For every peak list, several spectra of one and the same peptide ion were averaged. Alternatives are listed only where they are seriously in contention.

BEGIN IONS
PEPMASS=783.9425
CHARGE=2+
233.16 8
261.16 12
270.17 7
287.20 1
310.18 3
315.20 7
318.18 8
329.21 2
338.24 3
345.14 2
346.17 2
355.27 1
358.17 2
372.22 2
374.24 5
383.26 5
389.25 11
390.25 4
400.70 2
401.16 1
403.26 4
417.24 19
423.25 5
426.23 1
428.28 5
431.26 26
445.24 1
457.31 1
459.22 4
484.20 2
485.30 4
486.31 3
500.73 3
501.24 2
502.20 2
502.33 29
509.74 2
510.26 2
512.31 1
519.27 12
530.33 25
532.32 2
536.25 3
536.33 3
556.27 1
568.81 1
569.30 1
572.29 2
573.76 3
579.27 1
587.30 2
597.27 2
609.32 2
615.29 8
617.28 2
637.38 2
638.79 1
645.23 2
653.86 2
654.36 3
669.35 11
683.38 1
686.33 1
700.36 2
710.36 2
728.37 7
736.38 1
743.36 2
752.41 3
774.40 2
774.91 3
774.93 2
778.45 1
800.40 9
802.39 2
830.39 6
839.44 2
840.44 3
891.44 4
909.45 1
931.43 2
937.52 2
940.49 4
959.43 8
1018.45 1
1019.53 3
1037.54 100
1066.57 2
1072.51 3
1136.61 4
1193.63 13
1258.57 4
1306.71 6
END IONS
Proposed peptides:
* LFLGVPTSDTLLYK, probability 99%
Formula: C75H119N15O21
Calculated monoisotopic mass: 1565.8705 Da
Bond coverage: 11 of 13
Identified fragments: a2 233.16, b2 261.16, internal-LGV 270.17, y2 310.18, internal-FLG 318.18, b3 374.24, internal-PTSD 401.16, a4 403.26, internal-FLGV 417.24, y3 423.25, b4 431.26, internal-PTSDT 502.20, a5 502.33, y9-H2O++ 510.26, b5-H2O 512.31, y9++ 519.27, b5 530.33, y4 536.33, y10++ 568.81, y10++ isotope 569.30, internal-PTSDTL 615.29, y5 637.38, y12++ 653.86, y6 752.41, prec-H2O++ 774.93, y7 839.44, y8 940.49, y9-H2O 1019.53, y9 1037.54, y10 1136.61, y11 1193.63, y12 1306.71

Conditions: The material is from Zea mays. Spectra were acquired by CID fragmentation.